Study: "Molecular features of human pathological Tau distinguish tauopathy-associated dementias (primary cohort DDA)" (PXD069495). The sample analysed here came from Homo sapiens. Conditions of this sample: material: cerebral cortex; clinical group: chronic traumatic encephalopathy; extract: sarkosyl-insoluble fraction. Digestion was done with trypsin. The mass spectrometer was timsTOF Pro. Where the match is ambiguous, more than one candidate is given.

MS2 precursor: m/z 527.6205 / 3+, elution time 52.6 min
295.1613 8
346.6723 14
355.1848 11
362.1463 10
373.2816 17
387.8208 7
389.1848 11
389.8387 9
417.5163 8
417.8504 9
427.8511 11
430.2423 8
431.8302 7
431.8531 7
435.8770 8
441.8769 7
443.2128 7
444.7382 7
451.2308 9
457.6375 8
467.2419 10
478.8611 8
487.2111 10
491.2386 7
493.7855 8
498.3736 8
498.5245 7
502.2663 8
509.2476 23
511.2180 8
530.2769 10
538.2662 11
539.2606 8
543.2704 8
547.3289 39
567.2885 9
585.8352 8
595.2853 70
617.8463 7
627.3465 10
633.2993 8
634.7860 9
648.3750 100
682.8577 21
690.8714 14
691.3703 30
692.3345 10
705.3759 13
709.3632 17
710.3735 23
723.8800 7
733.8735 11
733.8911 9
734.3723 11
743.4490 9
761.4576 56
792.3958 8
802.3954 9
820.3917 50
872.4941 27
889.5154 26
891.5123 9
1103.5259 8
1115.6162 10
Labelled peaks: 373.28: y3 +ILK, 547.33: y4 +C(+71.04), 648.38: y5 +T, 761.46: y6 +L, 889.52: y7 +Q, 493.79: y8++ +P, 690.87: y12++, 538.27: b5, 595.29: b6 +G, 692.33: b7 +P, 346.67: b7++, 820.39: b8 +Q, 467.24: b9++ +L, 743.45: y6-H2O, 872.49: y7-NH3, 802.40: b8-H2O, 509.25: b10-NH3++, 709.36: b13-NH3++, 567.29: a6, 792.40: a8, 389.18: int(LTC(+71.04)), 451.23: int(LEHA), 502.27: int(LTC(+71.04)I)
First choice: SLEHAGPQLTC(+71.04)ILK
Estimated confidence: 99%
Lower-ranked matches: nothing close
Modified residues: propionamide on C11
Elemental formula: C69H117N19O21S
Mass error: +0.3 ppm
Share of listed intensity explained: 58%
Bonds covered: 8 of 13
From protein: Protein DENND6B (DENND6B, Q8NEG7)